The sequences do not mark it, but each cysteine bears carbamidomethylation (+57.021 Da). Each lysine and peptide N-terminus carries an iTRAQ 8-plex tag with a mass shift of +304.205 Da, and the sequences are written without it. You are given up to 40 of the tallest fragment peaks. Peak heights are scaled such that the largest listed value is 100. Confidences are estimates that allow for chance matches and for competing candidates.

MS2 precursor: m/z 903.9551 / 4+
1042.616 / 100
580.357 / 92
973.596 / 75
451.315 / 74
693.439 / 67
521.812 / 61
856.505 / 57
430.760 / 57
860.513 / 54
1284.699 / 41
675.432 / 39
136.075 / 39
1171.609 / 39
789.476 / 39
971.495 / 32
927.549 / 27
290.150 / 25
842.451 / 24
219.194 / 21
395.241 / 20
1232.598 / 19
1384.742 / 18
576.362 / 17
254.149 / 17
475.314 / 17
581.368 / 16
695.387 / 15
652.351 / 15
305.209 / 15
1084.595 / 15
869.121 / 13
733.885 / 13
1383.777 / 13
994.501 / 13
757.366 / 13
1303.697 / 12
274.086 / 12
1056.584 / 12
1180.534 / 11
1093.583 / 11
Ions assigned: Y immonium (136.075); int. CP[+15.9949] (274.086); tag ion (305.209); y1 (451.315); b2 (475.314); b3 (576.362); y2 (580.357); b4 (675.432); y3 (693.439); b5 (789.476); y4 (856.505); b6 (860.513); y5 (927.549); b7 (973.596); y6 (1056.584); y7 (1171.609); y8 (1284.699); b10 (1303.697); y9 (1383.777)
Best match: GITVNAICP[+15.9949]GYIESDM[+15.9949]TAVLDEAYLEK
Confidence in the match: more likely than not, 75%

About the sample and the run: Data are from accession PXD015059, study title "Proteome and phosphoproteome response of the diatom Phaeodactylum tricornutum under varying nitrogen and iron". Sample from Phaeodactylum tricornutum. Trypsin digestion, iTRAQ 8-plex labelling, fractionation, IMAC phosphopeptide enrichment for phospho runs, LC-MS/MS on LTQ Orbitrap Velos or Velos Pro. Sample details: material: cells. Protease: trypsin. The instrument was LTQ Orbitrap Velos.